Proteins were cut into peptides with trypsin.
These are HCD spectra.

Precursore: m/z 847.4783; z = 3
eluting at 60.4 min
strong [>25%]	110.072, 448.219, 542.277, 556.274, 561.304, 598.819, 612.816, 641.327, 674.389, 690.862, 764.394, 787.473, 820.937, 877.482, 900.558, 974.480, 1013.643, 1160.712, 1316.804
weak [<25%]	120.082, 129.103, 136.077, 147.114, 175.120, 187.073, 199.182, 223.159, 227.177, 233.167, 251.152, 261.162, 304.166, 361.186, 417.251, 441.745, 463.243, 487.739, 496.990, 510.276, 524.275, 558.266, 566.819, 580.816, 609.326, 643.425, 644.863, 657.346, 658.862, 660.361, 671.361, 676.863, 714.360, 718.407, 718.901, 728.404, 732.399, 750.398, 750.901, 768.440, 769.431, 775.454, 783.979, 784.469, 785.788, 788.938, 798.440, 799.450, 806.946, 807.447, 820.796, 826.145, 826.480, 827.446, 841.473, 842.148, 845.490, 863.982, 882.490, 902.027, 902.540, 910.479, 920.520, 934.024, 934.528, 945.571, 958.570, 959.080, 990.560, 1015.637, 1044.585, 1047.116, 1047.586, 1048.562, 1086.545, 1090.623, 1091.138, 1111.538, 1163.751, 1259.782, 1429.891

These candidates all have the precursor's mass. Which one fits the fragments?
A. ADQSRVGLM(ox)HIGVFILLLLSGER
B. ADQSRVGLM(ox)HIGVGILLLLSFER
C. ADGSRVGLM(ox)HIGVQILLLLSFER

ADQSRVGLM(ox)HIGVFILLLLSGER, listed as A.

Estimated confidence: almost certain
Ions assigned: 1316.804 -> y12, 556.274 -> b10²⁺, 900.558 -> y8, 1160.712 -> y10, 674.389 -> y6, 787.473 -> y7, 690.862 -> b13²⁺, 1013.643 -> y9, 612.816 -> b11²⁺, 641.327 -> b12²⁺, 764.394 -> b14²⁺, 974.480 -> b9, 110.072 -> Imm-H, 820.937 -> b15²⁺, 561.304 -> y5, 877.482 -> b16²⁺, 448.219 -> y4, 826.480 -> precursor-CH4SO³⁺ isotope, 934.528 -> b17²⁺ isotope, 1429.891 -> y13, 1111.538 -> b10, 827.446 -> b8, 910.479 -> b9-CH4SO, 1259.782 -> y11, 175.120 -> y1, 826.145 -> precursor-CH4SO³⁺, 934.024 -> b17²⁺, 361.186 -> y3, 120.082 -> Imm-F, 990.560 -> b18²⁺, 199.182 -> int(IL-CO), 558.266 -> b5, 487.739 -> b9²⁺, 841.473 -> precursor-H2O³⁺, 783.979 -> y14²⁺, 227.177 -> int(IL), 799.450 -> a8, 417.251 -> int(IGVF), 261.162 -> int(FI), 714.360 -> b7, 233.167 -> int(FI-CO), 223.159 -> int(HI-CO), 304.166 -> y2, 251.152 -> int(HI), 187.073 -> b2, 1047.116 -> b19²⁺, 1090.623 -> b20²⁺